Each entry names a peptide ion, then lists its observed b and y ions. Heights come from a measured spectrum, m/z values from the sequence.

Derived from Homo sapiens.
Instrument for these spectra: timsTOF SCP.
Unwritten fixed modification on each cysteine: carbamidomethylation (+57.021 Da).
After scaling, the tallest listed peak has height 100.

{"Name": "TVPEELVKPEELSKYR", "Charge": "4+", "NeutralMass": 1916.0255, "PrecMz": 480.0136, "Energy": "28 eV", "peaks": {"462.743": [75, "y7++"], "466.277": [21, "y3+"], "511.269": [40, "y8++"], "553.309": [52, "y4+"], "575.317": [100, "y9++"], "666.393": [43, "y5+"], "681.393": [80, "y11++"], "745.914": [49, "y12++"]}}

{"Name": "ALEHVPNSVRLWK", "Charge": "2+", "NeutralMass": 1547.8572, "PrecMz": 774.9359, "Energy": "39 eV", "peaks": {"314.171": [100, "b3+"], "446.276": [42, "y3+"], "451.230": [30, "b4+"], "550.298": [82, "b5+"], "602.377": [14, "y4+"], "701.446": [66, "y5+"], "999.573": [36, "y8+"], "1098.642": [57, "y9+"]}}

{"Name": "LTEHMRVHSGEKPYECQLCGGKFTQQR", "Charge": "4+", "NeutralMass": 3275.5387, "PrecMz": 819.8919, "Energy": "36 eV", "peaks": {"532.284": [79, "y4+"], "612.281": [75, "b5+"], "639.306": [91, "b11++"], "679.352": [61, "y5+"], "703.354": [100, "b12++"], "807.447": [15, "y6+"], "833.412": [87, "b14++"], "864.469": [31, "y7+"], "921.490": [33, "y8+"]}}

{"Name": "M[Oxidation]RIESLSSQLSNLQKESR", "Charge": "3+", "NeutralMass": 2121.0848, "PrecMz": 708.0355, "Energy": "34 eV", "peaks": {"262.151": [23, "y2+"], "304.144": [72, "b2+"], "317.155": [67, "b5++"], "324.177": [15, "y5++"], "373.697": [93, "b6++"], "380.719": [77, "y6++"], "391.194": [77, "y3+"], "417.213": [43, "b7++"], "417.228": [6, "b3+"], "460.729": [12, "b8++"], "481.257": [26, "y8++"], "519.289": [38, "y4+"], "524.758": [45, "b9++"], "537.799": [48, "y9++"], "546.270": [42, "b4+"], "581.300": [41, "b10++"], "601.828": [42, "y10++"], "624.816": [44, "b11++"], "633.302": [47, "b5+"], "645.344": [69, "y11++"], "647.347": [100, "y5+"], "738.380": [19, "b13++"], "746.387": [64, "b6+"], "760.431": [60, "y6+"], "788.918": [29, "y14++"], "833.419": [58, "b7+"], "874.474": [47, "y7+"], "920.451": [45, "b8+"], "930.978": [27, "b16++"], "961.506": [88, "y8+"], "974.494": [60, "b17++"], "1048.509": [14, "b9+"], "1074.590": [36, "y9+"], "1248.625": [18, "b11+"]}}

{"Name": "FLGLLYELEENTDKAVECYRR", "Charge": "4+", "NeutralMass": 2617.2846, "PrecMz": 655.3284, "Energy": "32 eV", "peaks": {"261.160": [60, "b2+"], "318.181": [59, "b3+"], "431.265": [76, "b4+"], "441.716": [10, "y6++"], "494.283": [100, "y3+"], "541.282": [72, "y8++"], "544.349": [61, "b5+"], "598.796": [51, "y9++"], "654.314": [69, "y4+"], "706.341": [94, "y11++"], "707.413": [10, "b6+"], "770.862": [82, "y12++"], "783.357": [75, "y5+"], "835.384": [68, "y13++"], "836.455": [38, "b7+"], "891.926": [72, "y14++"], "956.447": [53, "y15++"], "1037.979": [76, "y16++"], "1094.521": [29, "y17++"]}}

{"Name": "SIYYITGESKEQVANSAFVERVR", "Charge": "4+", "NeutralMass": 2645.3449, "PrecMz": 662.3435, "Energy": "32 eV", "peaks": {"274.187": [92, "y2+"], "364.187": [65, "b3+"], "527.250": [51, "b4+"], "574.812": [99, "y10++"], "624.346": [89, "y11++"], "688.376": [55, "y12++"], "700.341": [100, "b12++"], "749.875": [50, "b13++"], "752.897": [86, "y13++"], "816.944": [55, "y14++"], "842.415": [49, "b15++"], "860.460": [43, "y15++"], "953.492": [99, "y17++"], "1004.016": [86, "y18++"], "1142.573": [62, "b10+"], "1148.617": [51, "y10+"], "1187.090": [55, "b21++"]}}